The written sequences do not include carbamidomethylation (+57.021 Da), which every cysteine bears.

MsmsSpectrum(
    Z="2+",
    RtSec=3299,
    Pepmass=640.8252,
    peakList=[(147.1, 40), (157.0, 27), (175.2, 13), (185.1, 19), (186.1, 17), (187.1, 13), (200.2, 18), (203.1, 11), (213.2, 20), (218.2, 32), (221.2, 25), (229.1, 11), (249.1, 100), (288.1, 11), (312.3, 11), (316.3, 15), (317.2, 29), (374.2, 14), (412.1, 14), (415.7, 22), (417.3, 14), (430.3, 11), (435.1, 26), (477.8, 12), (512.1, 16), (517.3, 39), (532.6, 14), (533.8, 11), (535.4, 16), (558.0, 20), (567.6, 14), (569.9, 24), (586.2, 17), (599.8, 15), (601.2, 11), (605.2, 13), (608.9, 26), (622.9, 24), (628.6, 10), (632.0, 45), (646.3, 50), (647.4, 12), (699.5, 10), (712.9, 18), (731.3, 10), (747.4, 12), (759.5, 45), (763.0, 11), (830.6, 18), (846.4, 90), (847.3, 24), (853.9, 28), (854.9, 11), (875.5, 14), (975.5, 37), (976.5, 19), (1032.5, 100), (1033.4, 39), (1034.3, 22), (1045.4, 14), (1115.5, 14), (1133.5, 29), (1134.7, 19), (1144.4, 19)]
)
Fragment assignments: y1 +K 147.1, y2 +A 218.2, y3 +V 317.2, y4 +I 430.3, y5 +S 517.3, y6 +E 646.3, y7 +I 759.5, y8 +S 846.4, y9 +E 975.5, y10 +G 1032.5, y11 +T 1133.5, b2 +M[Oxidation]T 249.1, b4 +GE 435.1, y11-H2O 1115.5, b3-H2O 288.1, b10-H2O 1045.4, parent-H2O(2+) 632.0, y6 isotope 647.4, y8 isotope 847.3, y9 isotope 976.5, y10 isotope 1033.4
Proposed sequence: M[Oxidation]TGESIESIVAK
Posterior probability: 99%
Mods: oxidation on M1
Error: +2.2 ppm
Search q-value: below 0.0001
Organism: Filifactor alocis

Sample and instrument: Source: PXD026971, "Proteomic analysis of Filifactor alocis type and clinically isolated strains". Material from Filifactor alocis was analysed. Recorded for this sample: material: cells; medium: fastidious anaerobe agar; time: 3 days; extract: tryptic digest (PreOmics iST). The proteins underwent trypsin digestion. The fragmentation method was HCD, and the measurements were made on Orbitrap Fusion. Low-resolution MS/MS; allow 0.5 m/z on fragment masses.